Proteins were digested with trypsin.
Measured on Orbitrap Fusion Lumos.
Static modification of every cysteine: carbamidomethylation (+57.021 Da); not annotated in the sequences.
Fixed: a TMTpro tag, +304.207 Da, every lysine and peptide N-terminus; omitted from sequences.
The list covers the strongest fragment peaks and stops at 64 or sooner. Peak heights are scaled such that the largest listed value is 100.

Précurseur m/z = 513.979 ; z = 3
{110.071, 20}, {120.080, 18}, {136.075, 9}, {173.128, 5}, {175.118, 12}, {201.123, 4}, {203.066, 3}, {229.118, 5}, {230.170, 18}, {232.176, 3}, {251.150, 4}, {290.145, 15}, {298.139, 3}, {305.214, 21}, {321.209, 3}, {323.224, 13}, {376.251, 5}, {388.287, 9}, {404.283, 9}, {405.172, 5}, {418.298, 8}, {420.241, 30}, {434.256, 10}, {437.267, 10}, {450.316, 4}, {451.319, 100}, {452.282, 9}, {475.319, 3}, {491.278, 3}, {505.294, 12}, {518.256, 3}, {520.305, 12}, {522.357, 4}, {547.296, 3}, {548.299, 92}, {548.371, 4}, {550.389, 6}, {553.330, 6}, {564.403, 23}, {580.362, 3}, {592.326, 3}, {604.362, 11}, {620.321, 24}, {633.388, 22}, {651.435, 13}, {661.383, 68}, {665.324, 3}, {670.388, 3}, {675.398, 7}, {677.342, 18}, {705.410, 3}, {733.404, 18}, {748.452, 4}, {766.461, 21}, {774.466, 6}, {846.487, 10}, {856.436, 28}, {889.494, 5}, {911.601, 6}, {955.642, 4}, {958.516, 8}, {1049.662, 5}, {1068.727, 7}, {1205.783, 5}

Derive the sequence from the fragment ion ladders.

Given a precursor m/z of 513.979 and a charge of 3+, the neutral mass equals 1538.915 Da.

For the y series, read from the C-terminus and start from water plus a proton (19.018):
y1 451.319: +432.301 = K(+304.21)
y2 564.403: +113.084 = L/I
y3 651.435: +87.032 = S
y4 766.461: +115.026 = D
Step from the final y ion to the whole peptide (MH+): 773.46 = a stretch that the mass alone does not identify

b series | from N-terminus | start H+ (1.007):
b1 420.241: +419.234 = D with the terminal +304.21
b2 548.299: +128.058 = Q
b3 661.383: +113.084 = L/I
b4 774.466: +113.083 = L/I
b5 889.494: +115.028 = D
Subtracting water and the last b ion from MH+: 632.42 = a stretch that the mass alone does not identify

Assigned peptide DQIIDSLK, theoretical mass 1538.917 Da. The masses do not tell L from I, so that choice is not read from the ladders.

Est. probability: 99%
Interpreted peaks: 451.319: y1, 564.403: y2, 651.435: y3, 766.461: y4, 420.241: b1, 548.299: b2, 661.383: b3, 774.466: b4, 889.494: b5, 748.452: y4-18, 958.516: b6-18, 520.305: a2, 633.388: a3, 173.128: int SL-28, 201.123: int SL, 203.066: int DS, 229.118: int ID, 305.214: whole tag